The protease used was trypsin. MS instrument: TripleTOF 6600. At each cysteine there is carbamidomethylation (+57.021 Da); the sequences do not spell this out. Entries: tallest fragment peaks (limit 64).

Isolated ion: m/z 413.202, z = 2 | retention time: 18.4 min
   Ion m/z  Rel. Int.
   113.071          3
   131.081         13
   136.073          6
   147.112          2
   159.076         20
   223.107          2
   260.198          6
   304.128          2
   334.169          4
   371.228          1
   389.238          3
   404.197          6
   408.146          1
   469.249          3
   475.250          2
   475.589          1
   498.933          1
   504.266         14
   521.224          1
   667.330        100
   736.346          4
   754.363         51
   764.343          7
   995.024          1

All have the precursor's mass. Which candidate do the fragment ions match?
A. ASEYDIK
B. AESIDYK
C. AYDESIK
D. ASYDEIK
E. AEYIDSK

(D)

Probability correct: 99%
Marked peaks: 147.11 y1, 260.20 y2, 389.24 y3, 504.27 y4, 667.33 y5, 334.17 y5++, 754.36 y6, 159.08 b2, 371.23 y3-H2O, 736.35 y6-H2O, 304.13 b3-H2O, 131.08 a2, 404.20 prec-H2O++, 521.22 internal YDEI, 136.07 immonium Y